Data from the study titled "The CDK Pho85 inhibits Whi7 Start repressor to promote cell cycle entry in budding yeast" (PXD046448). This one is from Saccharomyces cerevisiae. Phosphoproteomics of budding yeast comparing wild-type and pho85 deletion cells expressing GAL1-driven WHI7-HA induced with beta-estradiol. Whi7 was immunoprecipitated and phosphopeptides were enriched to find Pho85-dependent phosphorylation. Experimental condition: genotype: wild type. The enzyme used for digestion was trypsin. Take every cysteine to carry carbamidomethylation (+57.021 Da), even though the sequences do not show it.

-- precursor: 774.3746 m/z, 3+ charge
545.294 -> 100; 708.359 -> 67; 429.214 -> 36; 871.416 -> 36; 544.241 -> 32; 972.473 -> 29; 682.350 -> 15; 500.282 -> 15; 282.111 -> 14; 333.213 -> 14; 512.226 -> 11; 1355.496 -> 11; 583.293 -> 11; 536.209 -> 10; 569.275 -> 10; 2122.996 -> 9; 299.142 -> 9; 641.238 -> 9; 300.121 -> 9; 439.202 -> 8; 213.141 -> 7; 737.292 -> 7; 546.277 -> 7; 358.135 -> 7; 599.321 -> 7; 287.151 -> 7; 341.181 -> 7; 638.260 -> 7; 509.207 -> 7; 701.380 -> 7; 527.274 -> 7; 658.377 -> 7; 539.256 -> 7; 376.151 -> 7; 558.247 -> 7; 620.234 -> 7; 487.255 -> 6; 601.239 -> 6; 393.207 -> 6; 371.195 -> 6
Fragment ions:
333.213  y3
545.294  y5
708.359  y6
871.416  y7
972.473  y8
429.214  b3
599.321  b5
282.111  int. PDS-H2O
300.121  int. PDS
376.151  int. YPD
Interpretation: LEWVASISGGVSYTYYPDSVK
Match confidence: 0.90
Molecular formula: C108H157N23O34; Theoretical neutral mass: 2320.1263 Da; Explained intensity: 54%; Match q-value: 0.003; Observed mass: 2320.102 Da; Order taken from the database: L1-W3, V4-A5, S6-Y13, P17-D18, S19-K21